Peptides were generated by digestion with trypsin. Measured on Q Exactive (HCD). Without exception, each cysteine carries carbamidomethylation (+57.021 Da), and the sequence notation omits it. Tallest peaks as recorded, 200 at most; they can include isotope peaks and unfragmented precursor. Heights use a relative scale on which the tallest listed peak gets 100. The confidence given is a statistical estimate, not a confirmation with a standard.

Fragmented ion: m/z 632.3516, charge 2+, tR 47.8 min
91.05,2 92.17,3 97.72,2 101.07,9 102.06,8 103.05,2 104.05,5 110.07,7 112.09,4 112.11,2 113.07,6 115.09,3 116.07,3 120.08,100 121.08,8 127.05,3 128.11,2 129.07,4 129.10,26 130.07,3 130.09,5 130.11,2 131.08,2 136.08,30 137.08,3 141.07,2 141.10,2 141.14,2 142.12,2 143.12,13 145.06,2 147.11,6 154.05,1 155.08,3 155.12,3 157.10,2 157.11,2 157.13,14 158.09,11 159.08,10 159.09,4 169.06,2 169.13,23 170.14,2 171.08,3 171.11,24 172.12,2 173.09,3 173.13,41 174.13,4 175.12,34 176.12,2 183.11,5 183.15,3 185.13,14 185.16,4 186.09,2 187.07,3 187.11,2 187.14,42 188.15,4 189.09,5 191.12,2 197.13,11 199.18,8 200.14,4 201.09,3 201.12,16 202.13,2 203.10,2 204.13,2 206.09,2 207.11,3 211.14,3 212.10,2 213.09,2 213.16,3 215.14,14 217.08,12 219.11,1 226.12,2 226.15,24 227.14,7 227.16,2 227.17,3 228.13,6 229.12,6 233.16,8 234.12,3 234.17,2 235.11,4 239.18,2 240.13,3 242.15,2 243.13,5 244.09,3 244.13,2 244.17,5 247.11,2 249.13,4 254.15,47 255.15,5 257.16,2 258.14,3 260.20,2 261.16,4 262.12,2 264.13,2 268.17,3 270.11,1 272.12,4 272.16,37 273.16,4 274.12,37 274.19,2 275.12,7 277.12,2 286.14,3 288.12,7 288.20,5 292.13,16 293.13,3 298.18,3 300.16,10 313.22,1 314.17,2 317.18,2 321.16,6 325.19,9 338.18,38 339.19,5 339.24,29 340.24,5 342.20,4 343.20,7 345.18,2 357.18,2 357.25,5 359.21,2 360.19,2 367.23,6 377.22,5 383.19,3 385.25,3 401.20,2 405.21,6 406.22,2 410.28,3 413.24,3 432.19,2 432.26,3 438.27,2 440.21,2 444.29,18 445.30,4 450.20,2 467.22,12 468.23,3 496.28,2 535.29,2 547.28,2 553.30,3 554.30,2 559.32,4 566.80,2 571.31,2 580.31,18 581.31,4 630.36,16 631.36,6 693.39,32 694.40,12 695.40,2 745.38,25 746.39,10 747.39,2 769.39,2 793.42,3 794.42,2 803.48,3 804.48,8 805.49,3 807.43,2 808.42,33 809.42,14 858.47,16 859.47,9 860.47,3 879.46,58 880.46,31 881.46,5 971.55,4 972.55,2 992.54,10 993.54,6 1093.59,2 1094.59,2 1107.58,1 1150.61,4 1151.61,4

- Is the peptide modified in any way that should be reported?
  No, none.

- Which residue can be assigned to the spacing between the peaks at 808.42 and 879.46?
  The gap is 71.04, which matches alanine (A), residue mass 71.04.

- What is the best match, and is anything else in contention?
  LGTIADLIEYR
ID confidence: 99%

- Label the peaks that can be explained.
  immonium E: 102.06
immonium R-NH3: 112.09
immonium Y: 136.08
immonium Y 13C: 137.08
a2: 143.12
y1-H2O: 157.11
y1-NH3: 158.09
b2: 171.11
b2 13C: 172.12
y1: 175.12
y1 13C: 176.12
a3: 244.17
b3-H2O: 254.15
b3-H2O 13C: 255.15
b3: 272.16
b3 13C: 273.16
int IAD: 300.16
y2-NH3: 321.16
y2: 338.18
y2 13C: 339.19
int DLI: 342.20
int GTIA: 343.20
a4: 357.25
b4-H2O: 367.23
b4: 385.25
int TIAD: 401.20
int IADL: 413.24
b5-H2O: 438.27
y3-NH3: 450.20
y3: 467.22
y3 13C: 468.23
b6-H2O: 553.30
b6-H2O 13C: 554.30
y10-H2O^2: 566.80
b6: 571.31
y4: 580.31
y4 13C: 581.31
y5: 693.39
y5 13C: 694.40
y5 13C2: 695.40
y6: 808.42
y6 13C: 809.42
y7: 879.46
y7 13C: 880.46
y7 13C2: 881.46
y8: 992.54
y8 13C: 993.54
y9: 1093.59
y9 13C: 1094.59
y10: 1150.61
y10 13C: 1151.61

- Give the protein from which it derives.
  3,4-dihydroxy-2-butanone 4-phosphate synthase (ribBA, B6EI98), residues 189 to 199.